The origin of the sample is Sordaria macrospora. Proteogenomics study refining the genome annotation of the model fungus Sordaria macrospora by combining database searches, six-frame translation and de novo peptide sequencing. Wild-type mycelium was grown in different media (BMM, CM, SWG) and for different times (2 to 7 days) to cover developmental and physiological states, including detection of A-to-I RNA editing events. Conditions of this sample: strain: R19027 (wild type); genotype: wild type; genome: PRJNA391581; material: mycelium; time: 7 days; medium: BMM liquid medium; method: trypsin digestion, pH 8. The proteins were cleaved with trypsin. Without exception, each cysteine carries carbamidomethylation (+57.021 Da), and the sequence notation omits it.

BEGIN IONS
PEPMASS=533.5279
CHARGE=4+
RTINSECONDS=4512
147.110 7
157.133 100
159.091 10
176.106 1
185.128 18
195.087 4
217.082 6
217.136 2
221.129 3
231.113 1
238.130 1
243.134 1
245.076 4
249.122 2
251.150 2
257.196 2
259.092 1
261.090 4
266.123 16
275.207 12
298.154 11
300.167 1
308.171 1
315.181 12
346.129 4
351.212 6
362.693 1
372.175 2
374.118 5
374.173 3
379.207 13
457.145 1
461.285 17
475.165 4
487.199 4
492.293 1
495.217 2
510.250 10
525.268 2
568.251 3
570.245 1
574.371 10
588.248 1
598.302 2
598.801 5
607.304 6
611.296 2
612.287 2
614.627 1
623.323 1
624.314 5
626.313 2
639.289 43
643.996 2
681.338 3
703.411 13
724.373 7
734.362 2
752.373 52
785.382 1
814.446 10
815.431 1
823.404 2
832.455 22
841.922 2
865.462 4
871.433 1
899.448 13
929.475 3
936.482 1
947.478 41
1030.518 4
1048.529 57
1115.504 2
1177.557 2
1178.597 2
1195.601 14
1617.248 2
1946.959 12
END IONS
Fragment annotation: [(275.207, "y2"), (461.285, "y3"), (574.371, "y4"), (703.411, "y5"), (832.455, "y6"), (947.478, "y7"), (1048.529, "y8"), (1195.601, "y9"), (598.302, "y9++"), (1946.959, "y16"), (1030.518, "y17++"), (185.128, "b2"), (823.404, "b8"), (257.196, "y2-H2O"), (814.446, "y6-H2O"), (815.431, "y6-NH3"), (929.475, "y7-H2O"), (157.133, "a2"), (195.087, "int(GH)"), (217.082, "int(TD)"), (221.129, "int(FT-CO)"), (231.113, "int(FT-H2O)"), (243.134, "int(EL)"), (245.076, "int(DE)"), (249.122, "int(FT)"), (251.150, "int(HL)"), (259.092, "int(EE)"), (261.090, "int(ME)"), (266.123, "int(AGH)"), (300.167, "int(LW)"), (308.171, "int(GHL)"), (315.181, "int(WK)"), (372.175, "int(EEL)"), (374.118, "int(DEE)"), (374.173, "int(LME)"), (379.207, "int(IAGH)"), (475.165, "int(TDEE)"), (487.199, "int(DEEL)"), (159.091, "Imm-W")]
Sequence: AIAGHLMELFTDEELWKK
Probability: 0.99
Modified residues: none | Formula: C98H151N23O28S | Theoretical neutral mass: 2130.0820 Da | Precursor mass error: +0.2 ppm | Backbone bonds with an ion: 11 of 17 | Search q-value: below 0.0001 | Protein match: Glycosyl transferase family 1 domain-containing protein (SMACR_05699, A0A8S8ZNX9) | Location: 779-796 | Observed mass: 2130.082 Da | Stretches of unproven order: A3-E8